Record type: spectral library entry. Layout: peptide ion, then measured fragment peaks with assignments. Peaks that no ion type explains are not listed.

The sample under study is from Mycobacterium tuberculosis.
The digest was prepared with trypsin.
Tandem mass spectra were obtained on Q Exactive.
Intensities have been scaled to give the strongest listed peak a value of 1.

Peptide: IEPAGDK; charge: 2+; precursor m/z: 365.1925
147.113; 0.243 "y1"
215.142; 0.648 "a2"
226.118; 0.352 "internal PAG"
243.131; 0.246 "b2"
319.160; 0.383 "y3"
341.144; 0.394 "internal PAGD"
390.199; 0.366 "y4"
487.244; 1.000 "y5"
Match confidence: fairly confident, 95%

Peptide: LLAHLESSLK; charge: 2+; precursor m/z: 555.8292
110.072; 0.645 "immonium H"
129.102; 0.756 "y1-H2O"
130.086; 0.624 "y1-NH3"
147.113; 0.813 "y1"
199.180; 1.000 "a2"
201.123; 0.312 "internal SL"
209.103; 0.521 "internal AH"
227.177; 0.726 "b2"
260.199; 0.424 "y2"
434.256; 0.333 "y4"
813.434; 0.365 "y7"
884.472; 0.570 "y8"
Match confidence: confident, 99%

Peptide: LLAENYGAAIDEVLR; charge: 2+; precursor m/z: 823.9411
175.118; 0.455 "y1"
185.128; 0.113 "internal LA"
199.180; 0.575 "a2"
201.086; 0.201 "internal AE"
227.177; 0.569 "b2"
288.206; 0.119 "y2"
298.214; 0.172 "b3"
516.311; 0.292 "y4"
545.273; 0.086 "y10-NH3++"
631.337; 0.162 "y5"
815.455; 0.324 "y7"
886.508; 0.210 "y8"
943.525; 1.000 "y9"
1106.569; 0.358 "y10"
1220.641; 0.248 "y11"
1349.679; 0.192 "y12"
1420.715; 0.258 "y13"
Match confidence: confident, 99%